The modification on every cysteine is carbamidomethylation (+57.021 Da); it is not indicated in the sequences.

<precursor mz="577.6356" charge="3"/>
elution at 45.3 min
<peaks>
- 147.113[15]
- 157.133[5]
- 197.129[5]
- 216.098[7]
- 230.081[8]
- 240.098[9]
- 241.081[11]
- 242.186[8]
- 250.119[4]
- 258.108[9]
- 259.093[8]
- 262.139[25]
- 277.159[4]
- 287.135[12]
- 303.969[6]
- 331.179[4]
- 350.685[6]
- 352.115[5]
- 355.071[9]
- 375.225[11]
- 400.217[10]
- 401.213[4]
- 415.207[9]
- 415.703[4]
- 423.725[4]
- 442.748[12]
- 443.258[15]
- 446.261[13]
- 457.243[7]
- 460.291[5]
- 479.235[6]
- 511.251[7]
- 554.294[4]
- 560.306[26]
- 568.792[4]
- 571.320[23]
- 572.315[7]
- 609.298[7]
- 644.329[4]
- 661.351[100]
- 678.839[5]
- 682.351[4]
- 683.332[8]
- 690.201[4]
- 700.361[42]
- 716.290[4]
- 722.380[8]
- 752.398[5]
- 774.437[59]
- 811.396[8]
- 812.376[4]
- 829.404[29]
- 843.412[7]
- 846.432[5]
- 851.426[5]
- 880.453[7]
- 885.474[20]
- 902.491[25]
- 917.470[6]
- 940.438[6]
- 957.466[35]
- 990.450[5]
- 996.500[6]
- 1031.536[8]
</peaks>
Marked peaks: {"147.113": "y1", "262.139": "y2", "375.225": "y3", "446.261": "y4", "560.306": "y5", "661.351": "y6", "331.179": "y6 2+", "774.437": "y7", "902.491": "y8", "1031.536": "y9", "242.186": "b2", "443.258": "b5", "571.320": "b6", "700.361": "b7", "350.685": "b7 2+", "829.404": "b8", "415.207": "b8 2+", "957.466": "b9", "479.235": "b9 2+", "678.839": "b13 2+", "644.329": "y6-NH3", "885.474": "y8-NH3", "442.748": "y8-H2O 2+", "554.294": "b6-NH3", "277.159": "b6-H2O 2+", "682.351": "b7-H2O", "683.332": "b7-NH3", "811.396": "b8-H2O", "812.376": "b8-NH3", "940.438": "b9-NH3", "216.098": "int(SQ)", "240.098": "int(QE-H2O)", "241.081": "int(EE-H2O)", "258.108": "int(QE)", "259.093": "int(EE)", "287.135": "int(TNA)", "400.217": "int(ITNA)", "457.243": "int(QITN)"}
Rank 1: KLGGSQEEQITNAIDK
Confidence in the match: 99%
Other possibilities: none found
Modifications: none; Elemental formula: C72H123N21O28; Precursor error: +0.2 ppm; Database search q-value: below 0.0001; Protein match: Transaldolase (TALDO1, Q2TBL6); Location: 71-86; Neutral mass: 1729.885 Da; Order not shown by the fragments: K1-L2, G3-S5

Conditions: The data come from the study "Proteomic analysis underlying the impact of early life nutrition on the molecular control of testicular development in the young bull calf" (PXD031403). The sample material stems from Bos taurus. Experimental condition: material: testes parenchyma. Proteolytic enzyme: trypsin. The instrument in this experiment was Q Exactive; ions were fragmented by HCD.